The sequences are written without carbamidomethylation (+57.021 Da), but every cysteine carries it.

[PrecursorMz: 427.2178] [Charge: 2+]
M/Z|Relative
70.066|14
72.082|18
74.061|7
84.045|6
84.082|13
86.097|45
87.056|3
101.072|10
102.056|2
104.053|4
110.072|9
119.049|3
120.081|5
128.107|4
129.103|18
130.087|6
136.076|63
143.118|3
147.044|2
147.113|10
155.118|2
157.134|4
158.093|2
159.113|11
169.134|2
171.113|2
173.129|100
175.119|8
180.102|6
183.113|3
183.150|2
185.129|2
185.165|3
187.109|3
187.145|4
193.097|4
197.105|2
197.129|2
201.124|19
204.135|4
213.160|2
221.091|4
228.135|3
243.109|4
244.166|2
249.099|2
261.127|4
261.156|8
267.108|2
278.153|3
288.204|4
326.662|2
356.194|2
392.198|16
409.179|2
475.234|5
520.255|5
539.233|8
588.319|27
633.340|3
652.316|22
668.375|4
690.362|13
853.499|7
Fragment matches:
  84.05 imm Q-NH3
  84.08 imm K-NH3
  86.10 imm L/I
  87.06 imm N
  101.07 imm Q
  104.05 imm M
  129.10 y1-H2O+
  130.09 y1-NH3+
  136.08 imm Y
  147.11 y1+
  193.10 a2+
  221.09 b2+
  261.13 y2-NH3+
  278.15 y2+
  356.19 int(LNQ)
  520.26 y4+
  633.34 y5+
  690.36 y6+
Sequence: YGLNQMK, 0.90
Mods: none | From protein: Plasma membrane ATPase (SMACR_02399, A0A8S8ZI81) | Residues: 102-108 | Taxon: Sordaria macrospora | Measured neutral mass: 852.421 Da
Looks chimeric with: TVLM(ox)MGGK/2 at m/z 426.72, with b2+ 201.12, y2+ 204.14, y3+ 261.16, y4+ 392.20, y5+ 539.23, y6+ 652.32

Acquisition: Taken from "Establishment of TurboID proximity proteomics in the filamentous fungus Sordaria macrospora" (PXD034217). Taxonomy: Sordaria macrospora. Experimental condition: material: mycelium; medium: Sordaria Westergaard's medium with 50 nM biotin and 40 mg/L arginine; time: 4 days growth; treatment: biotin boost 10 µM, 30 min; extract: biotin affinity purification (Strep-Tactin). Proteolysis was carried out with trypsin. What were the spectra measured on? Q Exactive HF. Fragment peaks have been charge-reduced to 1+ wherever their charge could be determined.